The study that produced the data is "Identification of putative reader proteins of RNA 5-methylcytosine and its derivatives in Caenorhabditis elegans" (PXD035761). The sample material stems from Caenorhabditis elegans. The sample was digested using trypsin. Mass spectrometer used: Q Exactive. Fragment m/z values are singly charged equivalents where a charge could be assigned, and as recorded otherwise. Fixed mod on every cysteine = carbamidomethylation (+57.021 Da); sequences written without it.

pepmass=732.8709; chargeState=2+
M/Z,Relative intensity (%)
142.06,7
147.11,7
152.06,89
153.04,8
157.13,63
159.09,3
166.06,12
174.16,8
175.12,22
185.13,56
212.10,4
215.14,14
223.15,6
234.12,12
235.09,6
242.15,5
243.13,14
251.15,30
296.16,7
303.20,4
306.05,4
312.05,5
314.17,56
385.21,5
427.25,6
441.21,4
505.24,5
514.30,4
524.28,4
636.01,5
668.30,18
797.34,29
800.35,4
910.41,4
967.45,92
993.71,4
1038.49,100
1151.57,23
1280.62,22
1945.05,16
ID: AIEIAGLEYQSDR (confidence 0.99)
Chemical formula: C63H101N17O23
Theoretical neutral mass: 1463.7256 Da
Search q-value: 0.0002
Taxon: Caenorhabditis elegans
Observed mass: 1463.727 Da
Order not shown by the fragments: A1-I2, Q10-D12
Peak identities: a2 (157.13), y1 (175.12), b2 (185.13), int(IE-CO) (215.14), int(IAG) (242.15), int(IE) (243.13), b3-H2O (296.16), b3 (314.17), b4 (427.25), y4 (505.24), y5 (668.30), y6 (797.34), y7 (910.41), y8 (967.45), y9 (1038.49), y10 (1151.57), y11 (1280.62)